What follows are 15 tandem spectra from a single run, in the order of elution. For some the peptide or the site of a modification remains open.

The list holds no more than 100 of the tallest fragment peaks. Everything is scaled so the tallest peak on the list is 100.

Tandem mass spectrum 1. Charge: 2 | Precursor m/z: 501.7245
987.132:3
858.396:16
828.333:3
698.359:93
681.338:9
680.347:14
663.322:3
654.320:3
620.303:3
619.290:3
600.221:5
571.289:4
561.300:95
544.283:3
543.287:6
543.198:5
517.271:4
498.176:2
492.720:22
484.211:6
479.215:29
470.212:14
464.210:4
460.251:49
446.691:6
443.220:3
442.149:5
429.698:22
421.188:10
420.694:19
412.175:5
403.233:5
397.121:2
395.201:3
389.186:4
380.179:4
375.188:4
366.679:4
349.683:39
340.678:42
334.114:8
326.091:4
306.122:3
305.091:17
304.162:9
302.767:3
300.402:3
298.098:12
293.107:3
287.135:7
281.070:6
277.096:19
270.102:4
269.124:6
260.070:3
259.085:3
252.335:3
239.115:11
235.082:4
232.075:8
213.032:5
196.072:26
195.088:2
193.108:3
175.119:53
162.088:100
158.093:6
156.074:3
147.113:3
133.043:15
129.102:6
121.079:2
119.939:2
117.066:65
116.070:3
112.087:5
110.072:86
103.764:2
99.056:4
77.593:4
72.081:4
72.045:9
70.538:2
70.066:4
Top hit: (cam)-SC(cam)HTAVDR - good, 85%
Molecular formula: C38H63N15O15S | Share of listed intensity explained: 67% | Backbone bonds with an ion: 5 of 7
Matched peaks: 72.081 is Imm-V, 110.072 is Imm-H, 112.087 is Imm-R-NH3, 117.066 is a(1), 133.043 is Imm-C(cam), 158.093 is y(1)-NH3, 175.119 is y(1), 239.115 is HT internal, 270.102 is C(cam)H-CO internal, 277.096 is a(2), 298.098 is C(cam)H internal, 305.091 is b(2), 340.678 is y(6)-H2O(2+), 349.683 is y(6)(2+), 420.694 is y(7)-H2O(2+), 421.188 is y(7)-NH3(2+), 429.698 is y(7)(2+), 442.149 is b(3), 443.220 is y(4)-NH3, 460.251 is y(4), 492.720 is parent-H2O(2+), 543.198 is b(4), 543.287 is y(5)-H2O, 561.300 is y(5), 680.347 is y(6)-H2O, 681.338 is y(6)-NH3, 698.359 is y(6), 828.333 is b(7), 858.396 is y(7)

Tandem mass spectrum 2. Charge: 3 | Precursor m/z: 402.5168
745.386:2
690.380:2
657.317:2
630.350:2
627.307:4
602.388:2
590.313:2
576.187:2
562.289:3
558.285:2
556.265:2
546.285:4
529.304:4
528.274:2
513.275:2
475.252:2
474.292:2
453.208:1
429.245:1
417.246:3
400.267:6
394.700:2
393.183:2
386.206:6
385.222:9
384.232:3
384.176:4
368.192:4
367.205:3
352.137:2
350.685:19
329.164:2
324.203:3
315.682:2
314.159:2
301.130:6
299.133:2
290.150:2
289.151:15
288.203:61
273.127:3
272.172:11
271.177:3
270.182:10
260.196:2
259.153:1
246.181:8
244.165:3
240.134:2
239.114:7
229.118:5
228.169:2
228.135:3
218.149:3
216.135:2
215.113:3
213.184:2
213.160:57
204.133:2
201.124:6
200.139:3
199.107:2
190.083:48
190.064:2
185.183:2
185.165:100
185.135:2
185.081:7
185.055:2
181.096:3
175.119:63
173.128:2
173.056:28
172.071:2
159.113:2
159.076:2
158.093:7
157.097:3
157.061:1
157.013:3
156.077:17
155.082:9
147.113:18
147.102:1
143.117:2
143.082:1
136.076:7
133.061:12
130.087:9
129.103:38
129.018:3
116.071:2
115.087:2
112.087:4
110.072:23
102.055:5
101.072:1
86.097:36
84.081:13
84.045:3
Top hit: HYC(cam)DSE(me)KPR - fair, 70%
Matched peaks: 84.081 is Imm-K-NH3, 110.072 is Imm-H, 112.087 is Imm-R-NH3, 136.076 is Imm-Y, 158.093 is y(1)-NH3, 175.119 is y(1), 272.172 is y(2), 301.130 is b(2), 315.682 is y(5)(2+), 400.267 is y(3), 453.208 is y(7)(2+), 576.187 is b(4), 745.386 is y(6)

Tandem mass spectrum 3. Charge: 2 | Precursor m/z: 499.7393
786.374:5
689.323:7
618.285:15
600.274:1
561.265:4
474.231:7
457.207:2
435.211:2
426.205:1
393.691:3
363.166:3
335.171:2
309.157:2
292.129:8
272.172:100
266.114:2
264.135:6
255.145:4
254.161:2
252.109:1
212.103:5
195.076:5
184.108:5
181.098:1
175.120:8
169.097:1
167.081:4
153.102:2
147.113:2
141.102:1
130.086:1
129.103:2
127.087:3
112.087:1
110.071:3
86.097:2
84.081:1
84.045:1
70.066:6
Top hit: GPGPAEGEQR via the M+1 peak - fair, 75%
Matched peaks: 70.066 is Imm-P, 84.045 is Imm-E-H2O, 112.087 is Imm-R-NH3, 127.087 is a(2), 175.120 is y(1), 184.108 is a(3), 212.103 is b(3), 309.157 is b(4), 393.691 is y(7)(2+), 600.274 is y(5)-H2O, 618.285 is y(5), 689.323 is y(6), 786.374 is y(7)

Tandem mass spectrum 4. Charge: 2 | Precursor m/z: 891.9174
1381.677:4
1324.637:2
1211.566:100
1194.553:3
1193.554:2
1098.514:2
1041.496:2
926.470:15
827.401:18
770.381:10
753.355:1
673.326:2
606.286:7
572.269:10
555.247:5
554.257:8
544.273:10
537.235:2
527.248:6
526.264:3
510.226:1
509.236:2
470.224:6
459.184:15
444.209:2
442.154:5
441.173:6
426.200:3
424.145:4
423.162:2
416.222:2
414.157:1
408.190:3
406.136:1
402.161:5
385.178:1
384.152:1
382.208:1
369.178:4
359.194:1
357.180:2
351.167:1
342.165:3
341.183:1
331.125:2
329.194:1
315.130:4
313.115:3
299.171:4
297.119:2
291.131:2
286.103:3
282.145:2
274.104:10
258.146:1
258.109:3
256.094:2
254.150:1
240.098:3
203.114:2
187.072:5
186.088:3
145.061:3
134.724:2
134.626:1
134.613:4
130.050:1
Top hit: SGEQGIP(ox)GDVGPP(ox)GSSGPR - fair, 75%
Matched peaks: 145.061 is b(2), 186.088 is QG internal, 187.072 is GE internal, 240.098 is EQ-H2O internal, 254.150 is VGP internal, 256.094 is b(3)-H2O, 258.109 is EQ internal, 274.104 is b(3), 286.103 is P(ox)GD internal, 297.119 is GEQ-H2O internal, 299.171 is QGI internal, 315.130 is GEQ internal, 329.194 is y(3), 341.183 is GIP(ox)G internal, 369.178 is DVGP internal, 384.152 is b(4)-H2O, 402.161 is b(4), 416.222 is y(4), 441.173 is b(5)-H2O, 442.154 is b(5)-NH3, 459.184 is b(5), 544.273 is a(6), 554.257 is b(6)-H2O, 555.247 is b(6)-NH3, 572.269 is b(6), 606.286 is y(13)(2+), 673.326 is y(7), 753.355 is y(8)-NH3, 770.381 is y(8), 827.401 is y(9), 926.470 is y(10), 1041.496 is y(11), 1098.514 is y(12), 1193.554 is y(13)-H2O, 1194.553 is y(13)-H2O M+1, 1211.566 is y(13), 1381.677 is y(15)

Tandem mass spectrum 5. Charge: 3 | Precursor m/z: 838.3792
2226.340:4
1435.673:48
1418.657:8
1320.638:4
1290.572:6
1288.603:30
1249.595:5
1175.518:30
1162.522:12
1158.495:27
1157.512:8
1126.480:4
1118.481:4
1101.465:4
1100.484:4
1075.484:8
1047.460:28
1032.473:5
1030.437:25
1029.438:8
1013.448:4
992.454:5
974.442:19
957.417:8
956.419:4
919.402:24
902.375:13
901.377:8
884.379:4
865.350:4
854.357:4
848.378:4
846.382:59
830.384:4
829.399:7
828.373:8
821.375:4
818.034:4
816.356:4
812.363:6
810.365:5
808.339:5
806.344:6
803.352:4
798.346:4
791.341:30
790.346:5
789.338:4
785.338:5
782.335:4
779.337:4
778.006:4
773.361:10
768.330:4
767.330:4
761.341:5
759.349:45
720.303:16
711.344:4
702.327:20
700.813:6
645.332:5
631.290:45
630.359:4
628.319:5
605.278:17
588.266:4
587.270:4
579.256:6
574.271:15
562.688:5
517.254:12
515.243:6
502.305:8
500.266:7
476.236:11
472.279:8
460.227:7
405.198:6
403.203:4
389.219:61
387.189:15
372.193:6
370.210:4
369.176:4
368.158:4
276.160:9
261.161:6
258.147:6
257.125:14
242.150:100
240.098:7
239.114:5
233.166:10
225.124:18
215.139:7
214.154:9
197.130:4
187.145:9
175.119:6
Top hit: no peptide assigned

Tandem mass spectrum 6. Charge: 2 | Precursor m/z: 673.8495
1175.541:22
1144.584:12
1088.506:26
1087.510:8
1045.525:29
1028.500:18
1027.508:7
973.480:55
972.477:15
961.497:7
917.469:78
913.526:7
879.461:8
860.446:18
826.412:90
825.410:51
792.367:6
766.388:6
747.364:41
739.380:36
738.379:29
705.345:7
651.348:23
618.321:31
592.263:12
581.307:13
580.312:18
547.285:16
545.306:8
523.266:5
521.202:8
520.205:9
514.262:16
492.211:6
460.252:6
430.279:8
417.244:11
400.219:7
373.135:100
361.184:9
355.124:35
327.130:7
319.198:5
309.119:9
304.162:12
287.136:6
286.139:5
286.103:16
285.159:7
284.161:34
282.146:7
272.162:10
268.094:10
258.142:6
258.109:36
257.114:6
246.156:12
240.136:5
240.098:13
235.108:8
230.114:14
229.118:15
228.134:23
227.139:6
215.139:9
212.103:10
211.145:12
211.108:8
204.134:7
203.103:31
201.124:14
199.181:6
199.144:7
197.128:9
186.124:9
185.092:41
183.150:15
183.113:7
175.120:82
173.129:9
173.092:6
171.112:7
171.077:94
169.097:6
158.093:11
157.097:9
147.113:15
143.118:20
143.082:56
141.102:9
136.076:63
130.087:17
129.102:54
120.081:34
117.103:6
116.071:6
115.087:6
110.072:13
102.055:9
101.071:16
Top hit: TTVQGLEASVADR - firm, 99%
Molecular formula: C55H95N17O22 | Share of listed intensity explained: 27% | Backbone bonds with an ion: 10 of 12 | Protein: Transcobalamin 1 (TCN1, A0A0B4UD87) | Location: 371-383
Matched peaks: 101.071 is Imm-Q, 102.055 is Imm-E, 158.093 is y(1)-NH3, 175.120 is y(1), 185.092 is b(2)-H2O, 203.103 is b(2), 284.161 is b(3)-H2O, 286.139 is VAD internal, 361.184 is y(3), 460.252 is y(4), 514.262 is y(10)-H2O(2+), 523.266 is y(10)(2+), 547.285 is y(5), 618.321 is y(6), 747.364 is y(7), 860.446 is y(8), 917.469 is y(9), 1027.508 is y(10)-H2O, 1028.500 is y(10)-NH3, 1045.525 is y(10), 1144.584 is y(11)

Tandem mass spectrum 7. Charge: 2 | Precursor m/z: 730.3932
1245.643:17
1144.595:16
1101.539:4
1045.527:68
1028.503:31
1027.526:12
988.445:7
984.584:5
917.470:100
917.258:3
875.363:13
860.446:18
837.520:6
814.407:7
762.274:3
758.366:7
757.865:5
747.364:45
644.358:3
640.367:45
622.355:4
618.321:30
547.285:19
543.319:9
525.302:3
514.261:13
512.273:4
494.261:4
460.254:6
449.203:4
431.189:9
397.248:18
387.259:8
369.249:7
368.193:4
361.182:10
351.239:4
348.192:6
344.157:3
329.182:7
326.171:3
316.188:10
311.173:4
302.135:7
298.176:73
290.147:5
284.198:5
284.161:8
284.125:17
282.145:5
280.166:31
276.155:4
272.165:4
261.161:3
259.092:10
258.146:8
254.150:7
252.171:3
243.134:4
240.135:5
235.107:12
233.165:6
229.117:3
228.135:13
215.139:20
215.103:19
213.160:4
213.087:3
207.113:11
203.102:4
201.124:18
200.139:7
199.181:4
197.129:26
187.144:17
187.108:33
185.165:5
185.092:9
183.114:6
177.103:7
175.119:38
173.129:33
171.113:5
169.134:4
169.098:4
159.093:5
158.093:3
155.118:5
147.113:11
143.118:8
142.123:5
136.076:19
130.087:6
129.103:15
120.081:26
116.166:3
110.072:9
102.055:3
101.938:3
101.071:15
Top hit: LTTVQGLEASVADR - firm, 99%
Molecular formula: C61H106N18O23 | Share of listed intensity explained: 64% | Backbone bonds with an ion: 12 of 13 | Protein: Transcobalamin 1 (TCN1, A0A0B4UD87) | Location: 370-383
Matched peaks: 101.071 is Imm-Q, 102.055 is Imm-E, 143.118 is GL-CO internal, 158.093 is y(1)-NH3, 169.098 is SV-H2O internal, 171.113 is GL internal, 173.129 is TV-CO internal, 175.119 is y(1), 183.114 is TV-H2O internal, 185.092 is TT-H2O internal, 187.108 is SV internal, 187.144 is a(2), 197.129 is b(2)-H2O, 200.139 is VQ-CO internal, 201.124 is TV internal, 203.102 is TT internal, 215.139 is b(2), 228.135 is VQ internal, 240.135 is ASV-H2O internal, 243.134 is LE internal, 258.146 is ASV internal, 290.147 is y(2), 298.176 is b(3)-H2O, 311.173 is TVQ-H2O internal, 316.188 is b(3), 329.182 is TVQ internal, 344.157 is y(3)-NH3, 361.182 is y(3), 397.248 is b(4)-H2O, 460.254 is y(4), 514.261 is y(10)-H2O(2+), 525.302 is b(5)-H2O, 543.319 is b(5), 547.285 is y(5), 618.321 is y(6), 747.364 is y(7), 860.446 is y(8), 917.470 is y(9), 1027.526 is y(10)-H2O, 1028.503 is y(10)-NH3, 1045.527 is y(10), 1144.595 is y(11), 1245.643 is y(12)

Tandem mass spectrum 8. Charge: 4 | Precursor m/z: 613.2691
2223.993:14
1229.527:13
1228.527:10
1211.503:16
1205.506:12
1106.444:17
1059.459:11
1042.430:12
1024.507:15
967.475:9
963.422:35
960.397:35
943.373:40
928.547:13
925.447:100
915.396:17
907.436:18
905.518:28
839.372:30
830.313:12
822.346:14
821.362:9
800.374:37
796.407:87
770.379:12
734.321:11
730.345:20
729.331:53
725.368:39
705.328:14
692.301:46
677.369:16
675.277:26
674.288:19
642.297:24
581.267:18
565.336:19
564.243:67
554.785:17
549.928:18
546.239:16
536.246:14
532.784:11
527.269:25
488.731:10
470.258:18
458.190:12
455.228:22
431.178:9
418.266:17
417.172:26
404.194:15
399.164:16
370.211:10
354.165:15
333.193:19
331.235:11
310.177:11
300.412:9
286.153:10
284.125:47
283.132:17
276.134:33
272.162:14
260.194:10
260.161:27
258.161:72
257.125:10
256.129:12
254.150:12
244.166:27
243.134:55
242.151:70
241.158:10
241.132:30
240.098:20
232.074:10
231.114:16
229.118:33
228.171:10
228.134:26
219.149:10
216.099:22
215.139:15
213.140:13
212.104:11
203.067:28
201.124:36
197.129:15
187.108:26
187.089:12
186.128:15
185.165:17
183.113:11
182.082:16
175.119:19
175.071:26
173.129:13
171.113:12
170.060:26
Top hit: WVFEDEHDGIYVC(cam)ASN(deam)GHWK - firm, 99%
Molecular formula: C111H148N28O34S | Share of listed intensity explained: 18% | Backbone bonds with an ion: 10 of 19 | Protein: Haptoglobin (J7FHC4) | Location: 58-77
Matched peaks: 258.161 is a(2), 286.153 is b(2), 333.193 is y(2), 470.258 is y(3), 527.269 is y(4), 642.297 is y(5), 729.331 is y(6), 800.374 is y(7), 943.373 is y(8)-NH3, 960.397 is y(8), 1042.430 is y(9)-NH3, 1059.459 is y(9), 1205.506 is y(10)-NH3, 1228.527 is b(10), 1229.527 is b(10) M+1

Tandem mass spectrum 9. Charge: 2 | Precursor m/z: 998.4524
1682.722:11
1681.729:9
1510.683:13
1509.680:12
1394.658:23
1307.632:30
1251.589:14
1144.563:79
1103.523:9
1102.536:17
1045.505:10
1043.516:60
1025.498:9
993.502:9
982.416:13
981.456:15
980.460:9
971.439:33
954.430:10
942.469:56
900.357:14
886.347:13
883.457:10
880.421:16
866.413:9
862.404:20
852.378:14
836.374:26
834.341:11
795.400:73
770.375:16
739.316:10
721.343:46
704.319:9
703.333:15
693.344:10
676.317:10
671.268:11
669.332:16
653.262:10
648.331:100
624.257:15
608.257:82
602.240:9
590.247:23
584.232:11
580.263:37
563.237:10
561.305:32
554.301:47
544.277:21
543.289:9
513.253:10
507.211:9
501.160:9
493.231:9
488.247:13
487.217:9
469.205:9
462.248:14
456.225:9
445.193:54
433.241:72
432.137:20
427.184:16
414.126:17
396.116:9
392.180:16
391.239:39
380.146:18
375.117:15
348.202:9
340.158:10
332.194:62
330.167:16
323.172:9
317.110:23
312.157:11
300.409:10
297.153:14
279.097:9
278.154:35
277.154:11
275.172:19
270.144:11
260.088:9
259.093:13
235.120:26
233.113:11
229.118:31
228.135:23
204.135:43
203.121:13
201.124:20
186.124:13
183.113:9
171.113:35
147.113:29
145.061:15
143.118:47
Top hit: SM(ox)GKSNGSPAETSGQQTGAGK - fair, 80%
Matched peaks: 147.113 is y(1), 186.124 is y(2)-H2O, 204.135 is y(2), 275.172 is y(3), 332.194 is y(4), 433.241 is y(5), 543.289 is y(6)-H2O, 544.277 is y(6)-NH3, 561.305 is y(6), 852.378 is b(18)-H2O(2+)

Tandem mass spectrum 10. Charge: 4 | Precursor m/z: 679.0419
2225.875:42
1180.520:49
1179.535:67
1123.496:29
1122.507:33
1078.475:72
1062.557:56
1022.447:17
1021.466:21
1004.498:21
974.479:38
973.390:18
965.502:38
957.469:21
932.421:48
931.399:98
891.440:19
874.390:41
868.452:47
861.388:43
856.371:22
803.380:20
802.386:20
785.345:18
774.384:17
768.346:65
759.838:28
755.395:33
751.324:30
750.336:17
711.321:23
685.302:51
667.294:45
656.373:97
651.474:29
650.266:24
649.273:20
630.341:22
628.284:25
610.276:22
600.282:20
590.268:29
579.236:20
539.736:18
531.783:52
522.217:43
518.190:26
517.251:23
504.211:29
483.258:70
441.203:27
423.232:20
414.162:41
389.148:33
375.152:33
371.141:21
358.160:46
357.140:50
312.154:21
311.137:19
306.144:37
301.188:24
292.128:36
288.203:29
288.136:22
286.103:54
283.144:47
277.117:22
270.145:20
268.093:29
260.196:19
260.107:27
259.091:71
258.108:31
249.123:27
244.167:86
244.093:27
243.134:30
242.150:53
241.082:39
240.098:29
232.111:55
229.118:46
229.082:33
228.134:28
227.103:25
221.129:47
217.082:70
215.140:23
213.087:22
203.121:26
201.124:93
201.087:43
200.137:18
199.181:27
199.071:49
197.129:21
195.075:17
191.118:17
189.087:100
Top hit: unidentified

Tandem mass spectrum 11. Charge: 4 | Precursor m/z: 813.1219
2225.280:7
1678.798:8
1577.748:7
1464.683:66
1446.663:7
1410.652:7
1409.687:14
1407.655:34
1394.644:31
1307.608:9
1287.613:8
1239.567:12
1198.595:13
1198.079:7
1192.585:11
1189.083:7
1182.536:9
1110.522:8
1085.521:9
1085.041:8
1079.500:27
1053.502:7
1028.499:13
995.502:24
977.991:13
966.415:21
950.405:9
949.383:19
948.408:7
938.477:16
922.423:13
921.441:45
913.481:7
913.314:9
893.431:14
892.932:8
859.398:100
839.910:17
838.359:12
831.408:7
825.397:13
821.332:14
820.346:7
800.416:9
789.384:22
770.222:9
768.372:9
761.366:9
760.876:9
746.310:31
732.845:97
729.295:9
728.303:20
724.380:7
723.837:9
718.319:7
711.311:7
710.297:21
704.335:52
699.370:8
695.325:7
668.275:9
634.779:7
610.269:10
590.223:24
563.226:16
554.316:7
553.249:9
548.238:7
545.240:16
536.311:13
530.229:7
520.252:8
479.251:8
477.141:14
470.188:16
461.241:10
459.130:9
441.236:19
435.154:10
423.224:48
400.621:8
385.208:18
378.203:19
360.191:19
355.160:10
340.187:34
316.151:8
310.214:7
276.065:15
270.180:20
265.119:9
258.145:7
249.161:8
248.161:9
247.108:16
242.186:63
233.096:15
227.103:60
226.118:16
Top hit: (+26)-EELKKVC(cam)QEMYLTYGDGEEVGGM(ox)WVEK - speculative, 30%
Matched peaks: 258.145 is y(2)-H2O, 610.269 is y(11)-NH3(2+), 723.837 is b(11)-H2O(2+), 732.845 is b(11)(2+), 789.384 is b(12)(2+), 831.408 is b(13)-NH3(2+), 839.910 is b(13)(2+), 913.481 is b(7), 921.441 is y(8), 966.415 is y(17)-NH3(2+), 1446.663 is b(11)-H2O, 1464.683 is b(11), 1577.748 is b(12), 1678.798 is b(13)

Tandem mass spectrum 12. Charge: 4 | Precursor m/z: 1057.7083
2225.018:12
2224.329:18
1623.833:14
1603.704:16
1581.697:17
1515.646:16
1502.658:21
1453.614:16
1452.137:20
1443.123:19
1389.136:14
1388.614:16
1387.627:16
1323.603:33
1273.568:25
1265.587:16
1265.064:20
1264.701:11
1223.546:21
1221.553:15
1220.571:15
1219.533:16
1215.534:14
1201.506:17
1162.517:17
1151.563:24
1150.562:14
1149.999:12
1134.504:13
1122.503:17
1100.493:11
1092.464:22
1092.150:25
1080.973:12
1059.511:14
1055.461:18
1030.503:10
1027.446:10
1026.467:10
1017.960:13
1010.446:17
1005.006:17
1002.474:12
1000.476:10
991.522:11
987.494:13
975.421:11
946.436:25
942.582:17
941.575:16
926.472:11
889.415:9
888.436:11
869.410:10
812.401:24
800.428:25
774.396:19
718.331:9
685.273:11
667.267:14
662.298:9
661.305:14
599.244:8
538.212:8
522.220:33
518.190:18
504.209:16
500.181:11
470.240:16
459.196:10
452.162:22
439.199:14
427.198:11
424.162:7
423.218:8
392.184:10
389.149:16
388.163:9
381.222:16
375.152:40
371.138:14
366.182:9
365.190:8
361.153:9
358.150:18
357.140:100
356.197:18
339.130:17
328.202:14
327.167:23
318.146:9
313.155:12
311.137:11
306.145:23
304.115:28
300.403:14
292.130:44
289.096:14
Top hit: no peptide assigned

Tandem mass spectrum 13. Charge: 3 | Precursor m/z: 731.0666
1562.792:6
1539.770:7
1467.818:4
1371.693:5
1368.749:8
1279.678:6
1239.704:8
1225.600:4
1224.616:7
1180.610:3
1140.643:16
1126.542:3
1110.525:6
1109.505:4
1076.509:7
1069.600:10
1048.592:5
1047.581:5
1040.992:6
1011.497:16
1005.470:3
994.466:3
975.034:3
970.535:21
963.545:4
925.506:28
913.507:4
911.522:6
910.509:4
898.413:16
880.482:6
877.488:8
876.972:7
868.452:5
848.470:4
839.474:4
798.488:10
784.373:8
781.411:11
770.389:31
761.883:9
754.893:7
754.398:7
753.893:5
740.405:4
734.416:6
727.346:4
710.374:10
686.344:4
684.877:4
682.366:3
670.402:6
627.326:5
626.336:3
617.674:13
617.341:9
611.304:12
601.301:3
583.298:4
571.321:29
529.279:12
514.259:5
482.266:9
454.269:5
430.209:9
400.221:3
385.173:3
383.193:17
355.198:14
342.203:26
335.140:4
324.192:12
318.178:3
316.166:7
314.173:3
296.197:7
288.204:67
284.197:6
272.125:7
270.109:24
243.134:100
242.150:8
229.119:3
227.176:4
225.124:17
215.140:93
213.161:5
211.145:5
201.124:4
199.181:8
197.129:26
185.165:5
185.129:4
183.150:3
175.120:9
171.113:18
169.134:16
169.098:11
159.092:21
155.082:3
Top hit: no peptide assigned

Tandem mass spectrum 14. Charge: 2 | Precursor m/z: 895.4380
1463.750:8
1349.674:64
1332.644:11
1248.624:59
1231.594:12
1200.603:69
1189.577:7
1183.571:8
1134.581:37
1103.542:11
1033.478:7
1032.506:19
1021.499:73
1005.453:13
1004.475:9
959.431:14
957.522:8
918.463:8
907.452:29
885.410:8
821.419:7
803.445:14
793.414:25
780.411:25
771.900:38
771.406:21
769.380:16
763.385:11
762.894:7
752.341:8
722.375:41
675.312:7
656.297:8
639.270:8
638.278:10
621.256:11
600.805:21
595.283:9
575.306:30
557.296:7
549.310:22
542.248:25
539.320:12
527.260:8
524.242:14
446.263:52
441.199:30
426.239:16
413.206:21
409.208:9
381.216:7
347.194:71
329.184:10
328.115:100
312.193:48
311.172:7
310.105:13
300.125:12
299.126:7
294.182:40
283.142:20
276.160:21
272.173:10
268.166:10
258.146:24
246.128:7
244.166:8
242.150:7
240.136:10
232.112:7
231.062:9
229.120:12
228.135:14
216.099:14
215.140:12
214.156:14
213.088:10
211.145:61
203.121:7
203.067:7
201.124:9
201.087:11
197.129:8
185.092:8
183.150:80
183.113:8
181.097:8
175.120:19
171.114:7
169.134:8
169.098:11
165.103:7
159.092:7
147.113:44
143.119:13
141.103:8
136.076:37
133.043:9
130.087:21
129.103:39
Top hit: unassigned

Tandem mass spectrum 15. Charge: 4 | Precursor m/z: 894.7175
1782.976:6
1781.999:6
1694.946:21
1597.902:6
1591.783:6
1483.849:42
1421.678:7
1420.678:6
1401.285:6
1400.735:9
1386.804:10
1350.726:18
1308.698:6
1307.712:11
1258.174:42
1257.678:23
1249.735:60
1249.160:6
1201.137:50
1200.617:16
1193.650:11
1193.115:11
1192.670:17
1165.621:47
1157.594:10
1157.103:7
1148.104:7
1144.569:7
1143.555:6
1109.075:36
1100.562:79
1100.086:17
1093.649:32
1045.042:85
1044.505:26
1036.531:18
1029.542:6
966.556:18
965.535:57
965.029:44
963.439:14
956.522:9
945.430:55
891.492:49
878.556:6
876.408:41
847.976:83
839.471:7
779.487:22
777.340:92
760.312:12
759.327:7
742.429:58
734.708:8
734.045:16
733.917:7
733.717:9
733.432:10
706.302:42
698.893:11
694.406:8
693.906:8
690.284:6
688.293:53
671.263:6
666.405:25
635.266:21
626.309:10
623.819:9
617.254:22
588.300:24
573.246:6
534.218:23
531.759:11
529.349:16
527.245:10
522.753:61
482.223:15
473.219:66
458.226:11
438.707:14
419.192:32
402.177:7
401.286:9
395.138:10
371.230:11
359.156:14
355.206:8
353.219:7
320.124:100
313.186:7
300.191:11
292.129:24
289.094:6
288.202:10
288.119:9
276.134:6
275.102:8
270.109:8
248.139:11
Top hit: (cam)-FDVDTAAVSVLALQC(cam)FSPNPHGVQSVLHQILR - tentative, 60%
Matched peaks: 270.109 is DTA-H2O internal, 288.119 is DTA internal, 288.202 is y(2), 292.129 is a(2), 300.191 is SVL internal, 313.186 is ALQ internal, 320.124 is b(2), 359.156 is DTAA internal, 371.230 is SVLA internal, 395.138 is C(cam)FS internal, 401.286 is y(3), 402.177 is LQC(cam) internal, 419.192 is b(3), 473.219 is ALQC(cam) internal, 529.349 is y(4), 534.218 is b(4), 617.254 is b(5)-H2O, 635.266 is b(5), 666.405 is y(5), 688.293 is b(6)-H2O, 693.906 is y(12)(2+), 694.406 is y(12)(2+) M+1, 706.302 is b(6), 733.432 is y(13)-H2O(2+), 733.917 is y(13)-NH3(2+), 742.429 is y(13)(2+), 759.327 is b(7)-H2O, 777.340 is b(7), 779.487 is y(6), 839.471 is y(15)-NH3(2+), 847.976 is y(15)(2+), 876.408 is b(8), 878.556 is y(7), 891.492 is y(16)(2+), 945.430 is b(9)-H2O, 956.522 is y(17)-NH3(2+), 963.439 is b(9), 965.029 is y(17)(2+), 965.535 is y(17)(2+) M+1, 1036.531 is y(18)-NH3(2+), 1044.505 is b(10)-H2O, 1045.042 is y(18)(2+), 1093.649 is y(9), 1100.562 is y(19)-NH3(2+), 1109.075 is y(19)(2+), 1157.103 is y(20)-NH3(2+), 1157.594 is b(11)-H2O, 1165.621 is y(20)(2+), 1201.137 is y(21)(2+), 1249.160 is y(22)-NH3(2+), 1249.735 is y(11), 1257.678 is y(22)(2+), 1258.174 is y(22)(2+) M+1, 1350.726 is y(24)(2+), 1386.804 is y(12), 1483.849 is y(13), 1597.902 is y(14), 1694.946 is y(15), 1781.999 is y(16)

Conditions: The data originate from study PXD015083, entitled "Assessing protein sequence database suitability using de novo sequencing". The study evaluates automated de novo peptide sequencing as a way to judge whether tandem mass spectra contain peptide spectra and whether a protein sequence database suits a sample from unsequenced species or mixed communities. Various samples were analysed, including human cells, nematodes, insects, cave bear bone, fish hydrogel and glacial silt; this run is the ampullae of Lorenzini hydrogel from a little skate. Experimental condition: organism: Leucoraja erinacea (little skate); material: ampullae of Lorenzini hydrogel; extract: tryptic digest, MCX solid phase extraction. Protease for the digest: trypsin. The data were collected using HCD fragmentation.